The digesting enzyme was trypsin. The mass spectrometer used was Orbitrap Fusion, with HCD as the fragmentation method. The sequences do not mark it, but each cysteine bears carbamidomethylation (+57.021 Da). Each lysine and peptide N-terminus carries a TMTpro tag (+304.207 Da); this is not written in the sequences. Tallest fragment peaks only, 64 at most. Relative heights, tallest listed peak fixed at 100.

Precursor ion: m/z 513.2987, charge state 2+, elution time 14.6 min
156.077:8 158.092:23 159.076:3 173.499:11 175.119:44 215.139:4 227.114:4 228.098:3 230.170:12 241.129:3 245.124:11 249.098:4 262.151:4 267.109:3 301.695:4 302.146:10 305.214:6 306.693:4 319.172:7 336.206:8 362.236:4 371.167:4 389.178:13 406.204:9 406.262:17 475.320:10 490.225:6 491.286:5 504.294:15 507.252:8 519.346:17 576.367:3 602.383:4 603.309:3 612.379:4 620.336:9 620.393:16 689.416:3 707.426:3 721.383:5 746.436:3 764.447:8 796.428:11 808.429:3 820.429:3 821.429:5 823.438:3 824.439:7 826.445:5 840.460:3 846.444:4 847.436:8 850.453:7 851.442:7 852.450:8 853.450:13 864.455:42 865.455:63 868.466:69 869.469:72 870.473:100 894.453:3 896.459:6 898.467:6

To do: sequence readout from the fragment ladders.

The uncharged mass of the precursor at m/z 513.2987 (2+) is 1024.583 Da.

y-ion series, C-terminus onward, starting at 19.018 (water plus a proton):
y1 175.119: +156.101 = R
y2 262.151: +87.032 = S
y3 319.172: +57.021 = G
y4 406.204: +87.032 = S
y5 507.252: +101.048 = T
y6 620.336: +113.084 = L/I
Between the last y ion and the whole peptide (MH+): 405.25 = T with the terminal +304.21

b ions, from the N-terminus, starting at a proton (1.007):
b1 406.262: +405.255 = T with the terminal +304.21
b2 519.346: +113.084 = L/I
b3 620.393: +101.047 = T
b4 707.426: +87.033 = S
b5 764.447: +57.021 = G
Spacing between the final b ion and MH+ minus water: 243.13 = possibly R + S (order not shown)

Match: TLTSGSR, calculated mass 1024.584 Da. The mass differences alone cannot distinguish L from I.

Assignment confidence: 99%
Interpreted peaks: 175.119 y1; 158.092 y1-NH3; 406.262 b1; 519.346 b2; 620.393 b3; 504.294 precursor-H2O 2+; 389.178 y4-NH3; 245.124 y2-NH3; 302.146 y3-NH3; 620.336 y6; 406.204 y4; 507.252 y5; 764.447 b5; 319.172 y3; 490.225 y5-NH3; 305.214 whole tag; 262.151 y2; 602.383 b3-H2O; 707.426 b4; 746.436 b5-H2O; 603.309 y6-NH3; 689.416 b4-H2O